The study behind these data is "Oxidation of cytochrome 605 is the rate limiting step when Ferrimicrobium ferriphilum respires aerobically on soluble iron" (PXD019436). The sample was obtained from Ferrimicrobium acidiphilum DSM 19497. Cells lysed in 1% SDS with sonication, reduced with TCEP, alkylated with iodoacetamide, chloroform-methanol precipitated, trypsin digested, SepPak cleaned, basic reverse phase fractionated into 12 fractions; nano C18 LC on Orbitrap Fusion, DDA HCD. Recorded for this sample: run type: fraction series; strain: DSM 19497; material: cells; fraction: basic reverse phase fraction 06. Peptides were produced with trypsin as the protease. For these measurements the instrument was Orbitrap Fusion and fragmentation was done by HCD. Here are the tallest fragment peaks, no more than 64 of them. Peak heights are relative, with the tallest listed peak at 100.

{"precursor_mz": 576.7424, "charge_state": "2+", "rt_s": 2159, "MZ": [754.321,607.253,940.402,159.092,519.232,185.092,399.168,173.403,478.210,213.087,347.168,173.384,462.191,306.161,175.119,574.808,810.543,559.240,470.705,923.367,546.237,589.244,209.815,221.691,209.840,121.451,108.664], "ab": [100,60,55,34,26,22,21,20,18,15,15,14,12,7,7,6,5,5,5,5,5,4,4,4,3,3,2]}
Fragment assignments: 175.119 y1, 347.168 y3, 478.210 y4, 607.253 y5, 754.321 y6, 940.402 y7, 470.705 y7^2, 519.232 y8^2, 213.087 b2, 399.168 b3, 546.237 b4, 589.244 y5-H2O, 923.367 y7-NH3, 462.191 y7-NH3^2, 185.092 a2, 159.092 Imm-W
Proposed sequence: DPWFEMGDR (secure)
Modified residues: none; Molecular formula: C51H69N13O16S; Calculated monoisotopic mass: 1151.4706 Da; Explained intensity: 85%; Precursor neutral mass: 1151.470 Da; Residues whose order the peaks leave open: G7-D8